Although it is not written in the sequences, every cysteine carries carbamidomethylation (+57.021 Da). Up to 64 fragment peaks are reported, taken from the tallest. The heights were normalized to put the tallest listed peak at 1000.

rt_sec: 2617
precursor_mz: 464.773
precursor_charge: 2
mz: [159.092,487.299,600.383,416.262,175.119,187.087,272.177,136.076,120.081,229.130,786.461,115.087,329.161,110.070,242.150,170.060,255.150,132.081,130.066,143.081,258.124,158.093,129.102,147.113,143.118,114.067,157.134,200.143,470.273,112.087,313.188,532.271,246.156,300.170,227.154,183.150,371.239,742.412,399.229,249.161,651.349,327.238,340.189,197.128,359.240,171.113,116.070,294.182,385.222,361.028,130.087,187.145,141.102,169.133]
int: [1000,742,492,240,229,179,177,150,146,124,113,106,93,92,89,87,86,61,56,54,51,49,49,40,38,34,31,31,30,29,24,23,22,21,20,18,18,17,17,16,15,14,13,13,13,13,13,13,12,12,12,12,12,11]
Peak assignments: y1 +R = 175.12 | y2 +A = 246.16 | y3 +I = 359.24 | y4 +G = 416.26 | y5 +A = 487.30 | y6 +I = 600.38 | y7 +W = 786.46 | b2 +AA = 143.08 | b3 +W = 329.16 | y1-NH3 = 158.09 | y2-NH3 = 229.13 | y5-NH3 = 470.27 | y7-NH3^2 = 385.22 | a2 = 115.09 | int. GI-CO = 143.12 | int. GI = 171.11 | int. IAG = 242.15 | int. AW = 258.12 | int. WI-CO = 272.18 | int. WI = 300.17 | int. AGIA = 313.19 | Imm-R-NH3 = 112.09 | Imm-W = 159.09
Putative peptide: AAWIAGIAR
Confidence: 99%
PTMs: none
Molecular formula: C43H69N13O10
Monoisotopic mass: 927.5290 Da
Matched intensity: 74%
Backbone bonds with an ion: 7 of 8
From protein: Protein translocase subunit SecY (secY, S5ZR08)
Position in protein: 286-294
Measured neutral mass: 927.531 Da
Residues the ladder does not order: none

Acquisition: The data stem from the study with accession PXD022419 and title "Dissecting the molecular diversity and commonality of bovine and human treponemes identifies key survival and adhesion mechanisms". Digest: trypsin. Which instrument? Q Exactive.